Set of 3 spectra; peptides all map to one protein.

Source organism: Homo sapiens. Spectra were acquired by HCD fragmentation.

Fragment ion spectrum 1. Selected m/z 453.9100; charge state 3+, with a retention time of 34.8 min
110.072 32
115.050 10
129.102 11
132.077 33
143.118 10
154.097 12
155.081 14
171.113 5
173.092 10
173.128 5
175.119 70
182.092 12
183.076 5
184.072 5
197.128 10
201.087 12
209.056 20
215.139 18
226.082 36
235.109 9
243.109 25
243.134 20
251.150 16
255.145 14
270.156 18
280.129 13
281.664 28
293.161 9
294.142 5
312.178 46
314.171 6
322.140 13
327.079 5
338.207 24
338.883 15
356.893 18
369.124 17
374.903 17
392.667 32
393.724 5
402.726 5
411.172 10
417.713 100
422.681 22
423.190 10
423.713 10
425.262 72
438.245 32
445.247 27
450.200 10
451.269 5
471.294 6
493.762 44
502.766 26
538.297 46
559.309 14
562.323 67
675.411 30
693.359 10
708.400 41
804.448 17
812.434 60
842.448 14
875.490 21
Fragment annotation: [(110.072, "imm(H)"), (173.092, "internal-EA-CO"), (175.119, "y1"), (183.076, "internal-EA-H2O"), (201.087, "internal-EA"), (215.139, "internal-LE-CO"), (226.082, "b2-NH3"), (243.109, "b2"), (243.134, "internal-LE"), (251.150, "internal-IH"), (281.664, "y4++"), (312.178, "y2"), (314.171, "internal-LEA"), (338.207, "y5++"), (393.724, "y6-H2O++"), (402.726, "y6++"), (425.262, "y3"), (438.245, "y7++"), (493.762, "y8-H2O++"), (502.766, "y8++"), (559.309, "y9++"), (562.323, "y4"), (675.411, "y5"), (804.448, "y6"), (875.490, "y7")]
ID: NQLEAEIHLHR
Reliability: almost certain

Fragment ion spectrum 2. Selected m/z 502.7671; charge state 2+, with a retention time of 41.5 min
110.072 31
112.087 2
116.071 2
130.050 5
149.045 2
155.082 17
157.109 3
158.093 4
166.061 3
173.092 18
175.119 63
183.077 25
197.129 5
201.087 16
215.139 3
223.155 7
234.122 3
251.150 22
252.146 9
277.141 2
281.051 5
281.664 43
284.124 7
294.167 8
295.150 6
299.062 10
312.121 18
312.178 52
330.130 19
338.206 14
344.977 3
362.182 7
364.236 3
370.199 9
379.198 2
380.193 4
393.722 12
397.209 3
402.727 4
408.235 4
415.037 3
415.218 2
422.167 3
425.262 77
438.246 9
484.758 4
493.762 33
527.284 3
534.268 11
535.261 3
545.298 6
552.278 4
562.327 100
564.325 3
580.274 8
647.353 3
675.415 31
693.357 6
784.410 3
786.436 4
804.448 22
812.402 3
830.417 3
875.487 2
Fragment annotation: [(110.072, "imm(H)"), (112.087, "imm(R-NH3)"), (157.109, "y1-H2O"), (158.093, "y1-NH3"), (173.092, "a2"), (175.119, "y1"), (183.077, "b2-H2O"), (201.087, "b2"), (223.155, "internal-IH-CO"), (251.150, "internal-IH"), (281.664, "y4++"), (294.167, "y2-H2O"), (295.150, "y2-NH3"), (312.121, "b3-H2O"), (312.178, "y2"), (330.130, "b3"), (338.206, "y5++"), (362.182, "internal-EIH-H2O"), (364.236, "internal-IHL"), (380.193, "internal-EIH"), (393.722, "y6-H2O++"), (402.727, "y6++"), (408.235, "y3-NH3"), (425.262, "y3"), (438.246, "y7++"), (493.762, "parent-H2O++"), (545.298, "y4-NH3"), (552.278, "a5"), (562.327, "y4"), (580.274, "b5"), (693.357, "b6"), (786.436, "y6-H2O"), (804.448, "y6"), (812.402, "b7-H2O"), (830.417, "b7"), (875.487, "y7")]
ID: EAEIHLHR
Reliability: almost certain

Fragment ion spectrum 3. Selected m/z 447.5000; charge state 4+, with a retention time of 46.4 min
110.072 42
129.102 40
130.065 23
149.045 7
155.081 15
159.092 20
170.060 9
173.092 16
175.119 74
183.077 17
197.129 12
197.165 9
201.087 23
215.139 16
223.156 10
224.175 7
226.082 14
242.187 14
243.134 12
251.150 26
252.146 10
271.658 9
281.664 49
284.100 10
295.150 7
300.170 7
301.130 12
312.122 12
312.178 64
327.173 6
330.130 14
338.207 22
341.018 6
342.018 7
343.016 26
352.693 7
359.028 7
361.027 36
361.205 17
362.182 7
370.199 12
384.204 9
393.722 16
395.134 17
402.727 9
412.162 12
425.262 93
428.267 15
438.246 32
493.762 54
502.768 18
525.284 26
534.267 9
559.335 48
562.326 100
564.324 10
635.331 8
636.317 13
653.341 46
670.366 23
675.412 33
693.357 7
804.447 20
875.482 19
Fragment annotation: [(110.072, "imm(H)"), (159.092, "imm(W)"), (173.092, "internal-EA-CO"), (175.119, "y1"), (183.077, "internal-EA-H2O"), (201.087, "internal-EA"), (215.139, "internal-LE-CO"), (223.156, "internal-IH-CO"), (224.175, "b2-H2O"), (242.187, "b2"), (243.134, "internal-LE"), (251.150, "internal-IH"), (271.658, "b4++"), (281.664, "y4++"), (295.150, "y2-NH3"), (300.170, "internal-LW"), (301.130, "internal-WN"), (312.178, "y2"), (327.173, "b5-NH3++"), (330.130, "internal-EAE"), (338.207, "y5++"), (393.722, "y6-H2O++"), (402.727, "y6++"), (425.262, "y3"), (428.267, "b3"), (438.246, "y7++"), (493.762, "y8-H2O++"), (502.768, "y8++"), (525.284, "b4-NH3"), (562.326, "y4"), (653.341, "b5-NH3"), (670.366, "b5"), (804.447, "y6"), (875.482, "y7")]
ID: KLWNQLEAEIHLHR
Reliability: almost certain

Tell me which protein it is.
Golgi-associated PDZ and coiled-coil motif-containing protein (GOPC, Q9HD26).

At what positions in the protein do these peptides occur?
KLWNQLEAEIHLHR (235-248), NQLEAEIHLHR (238-248), EAEIHLHR (241-248).

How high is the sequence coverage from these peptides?
covered=14; length=462 residues; coverage=3%